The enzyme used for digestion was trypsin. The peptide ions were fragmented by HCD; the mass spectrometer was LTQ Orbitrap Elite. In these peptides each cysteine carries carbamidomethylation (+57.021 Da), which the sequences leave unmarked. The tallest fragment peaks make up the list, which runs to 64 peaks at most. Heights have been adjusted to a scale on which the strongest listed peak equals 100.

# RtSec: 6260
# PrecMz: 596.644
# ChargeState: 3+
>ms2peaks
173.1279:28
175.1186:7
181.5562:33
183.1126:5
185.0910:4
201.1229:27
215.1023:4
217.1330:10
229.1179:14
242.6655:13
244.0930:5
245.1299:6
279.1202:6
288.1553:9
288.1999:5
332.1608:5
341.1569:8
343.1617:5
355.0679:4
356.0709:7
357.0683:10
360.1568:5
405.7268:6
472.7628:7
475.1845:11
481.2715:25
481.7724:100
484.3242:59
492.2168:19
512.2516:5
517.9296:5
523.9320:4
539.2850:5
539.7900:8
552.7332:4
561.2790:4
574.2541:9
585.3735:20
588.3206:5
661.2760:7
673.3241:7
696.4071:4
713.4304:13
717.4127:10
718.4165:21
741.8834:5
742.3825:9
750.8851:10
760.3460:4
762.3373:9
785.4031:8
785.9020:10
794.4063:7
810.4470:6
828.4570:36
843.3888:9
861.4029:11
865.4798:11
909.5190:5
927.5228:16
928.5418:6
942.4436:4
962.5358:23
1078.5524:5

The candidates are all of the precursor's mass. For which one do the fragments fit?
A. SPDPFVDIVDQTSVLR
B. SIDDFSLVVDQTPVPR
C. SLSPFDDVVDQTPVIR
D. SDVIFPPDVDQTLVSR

Answer: C, SLSPFDDVVDQTPVIR.

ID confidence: 99%
Peaks accounted for:
484.3242: y4+
828.4570: y7+
173.1279: a2+
201.1229: b2+
585.3735: y5+
927.5228: y8+
242.6655: y4++
713.4304: y6+
861.4029: b8+
475.1845: int(PFDD)
785.9020: y14-NH3++
217.1330: int(PF-CO)
750.8851: y13++
288.1553: b3+
762.3373: b7+
574.2541: int(PFDDV)
742.3825: y13-NH3++
843.3888: b8-H2O+
785.4031: y14-H2O++
175.1186: y1+
794.4063: y14++
405.7268: y7-H2O++
245.1299: int(PF)
810.4470: y7-H2O+
244.0930: int(DQ)
360.1568: int(PFD)
741.8834: y13-H2O++
332.1608: int(SPF)
909.5190: y8-H2O+
343.1617: int(VDQ)
183.1126: b2-H2O+
288.1999: y2+
696.4071: y6-NH3+
215.1023: int(DV)
185.0910: int(SP)
942.4436: b9-H2O+